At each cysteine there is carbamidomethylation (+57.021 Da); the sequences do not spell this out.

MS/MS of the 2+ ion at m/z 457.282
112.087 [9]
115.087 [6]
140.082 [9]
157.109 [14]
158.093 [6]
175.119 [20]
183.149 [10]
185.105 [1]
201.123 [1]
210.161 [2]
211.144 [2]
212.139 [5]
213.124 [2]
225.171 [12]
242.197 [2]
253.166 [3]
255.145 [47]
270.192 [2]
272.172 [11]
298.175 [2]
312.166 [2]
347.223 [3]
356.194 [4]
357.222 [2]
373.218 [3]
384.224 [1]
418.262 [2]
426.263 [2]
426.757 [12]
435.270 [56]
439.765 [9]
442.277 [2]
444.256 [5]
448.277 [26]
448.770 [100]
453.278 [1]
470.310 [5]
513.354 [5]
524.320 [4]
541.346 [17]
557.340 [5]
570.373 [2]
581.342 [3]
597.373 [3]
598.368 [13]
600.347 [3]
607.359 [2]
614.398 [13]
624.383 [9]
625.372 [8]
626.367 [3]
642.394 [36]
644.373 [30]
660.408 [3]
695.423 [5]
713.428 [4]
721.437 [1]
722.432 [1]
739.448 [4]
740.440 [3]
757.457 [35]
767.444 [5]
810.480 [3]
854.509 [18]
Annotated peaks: imm R-NH3 112.09 | y1-H2O 157.11 | y1-NH3 158.09 | y1 175.12 | int IS 201.12 | a2 242.20 | b2-NH3 253.17 | y2-NH3 255.15 | b2 270.19 | y2 272.17 | y3-NH3 356.19 | b3 357.22 | y3 373.22 | y4 444.26 | prec-H2O^2+ 448.28 | prec-NH3^2+ 448.77 | b4-NH3 453.28 | b4 470.31 | a5 513.35 | b5-NH3 524.32 | b5 541.35 | y5 557.34 | a6 614.40 | b6-H2O 624.38 | b6-NH3 625.37 | y6-H2O 626.37 | b6 642.39 | y6 644.37 | b7-H2O 721.44 | b7 739.45 | y7 757.46
Ranked matches:
1. RISLATPR: confident, 99%
Modifications: none
Molecular formula: C39H72N14O11
Calculated monoisotopic mass: 912.5505 Da

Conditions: Species sampled: Mus musculus. Myc-tagged LRBA was overexpressed with the vasopressin V2 receptor in HEK293T cells and treated with the V2R agonist dDAVP or vehicle. LRBA was pulled down, gel-separated and digested with different proteases to map phosphorylation sites. Anti-Myc bead pull-down, SDS-PAGE gel band excision, reduction/alkylation, digestion with trypsin, chymotrypsin or elastase, C18 nanoLC, Orbitrap Fusion Lumos data-dependent MS/MS. Sample conditions: strain: HEK293T; extract: trypsin digest. The digest was prepared with trypsin. Note that the instrument was Orbitrap Fusion Lumos.